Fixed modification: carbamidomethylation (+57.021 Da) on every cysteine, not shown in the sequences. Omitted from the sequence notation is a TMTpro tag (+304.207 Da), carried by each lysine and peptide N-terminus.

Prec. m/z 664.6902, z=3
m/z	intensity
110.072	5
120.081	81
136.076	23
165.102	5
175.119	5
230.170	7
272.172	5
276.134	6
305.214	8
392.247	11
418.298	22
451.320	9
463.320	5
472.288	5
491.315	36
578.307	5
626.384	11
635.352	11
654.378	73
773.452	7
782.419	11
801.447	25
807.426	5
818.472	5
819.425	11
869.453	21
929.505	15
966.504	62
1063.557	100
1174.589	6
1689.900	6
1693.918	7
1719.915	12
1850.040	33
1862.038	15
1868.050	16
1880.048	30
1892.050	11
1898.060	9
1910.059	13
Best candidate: SVYFQPPSFYISPR, 0.99
PTMs: only the fixed ones | Elemental formula: C90[13C]7H139N19[15N]2O24 | Theoretical neutral mass: 1991.0477 Da | Bond coverage: 12 of 13 | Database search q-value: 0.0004 | Source protein: Apoptosis-inducing factor 1, mitochondrial (AIFM1, A0A9F2WLA6) | Organism: Python bivittatus
Explained peaks:
110.072	5	?
120.081	81	immonium F
136.076	23	immonium Y
165.102	5	?
175.119	5	y1
230.170	7	?
272.172	5	y2
276.134	6	FQ internal
305.214	8	whole tag
392.247	11	b1
418.298	22	?
451.320	9	?
463.320	5	a2
472.288	5	y4
491.315	36	b2
578.307	5	?
626.384	11	a3
635.352	11	y5
654.378	73	b3
773.452	7	a4
782.419	11	y6
801.447	25	b4
807.426	5	?
818.472	5	?
819.425	11	?
869.453	21	y7
929.505	15	b5
966.504	62	y8
1063.557	100	y9
1174.589	6	y10-NH3
1689.900	6	?
1693.918	7	?
1719.915	12	?
1850.040	33	?
1862.038	15	?
1868.050	16	?
1880.048	30	?
1892.050	11	?
1898.060	9	?
1910.059	13	?

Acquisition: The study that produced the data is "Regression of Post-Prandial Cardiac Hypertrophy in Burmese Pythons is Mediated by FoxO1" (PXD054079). Taxonomy: Python bivittatus. Recorded for this sample: material: heart ventricle tissue; mixed: pooled feeding timepoints (TMT multiplex). The peptides come from proteins digested with trypsin. The instrument used was Q Exactive HF-X. The software merged each recognised isotope cluster into one peak at charge 1.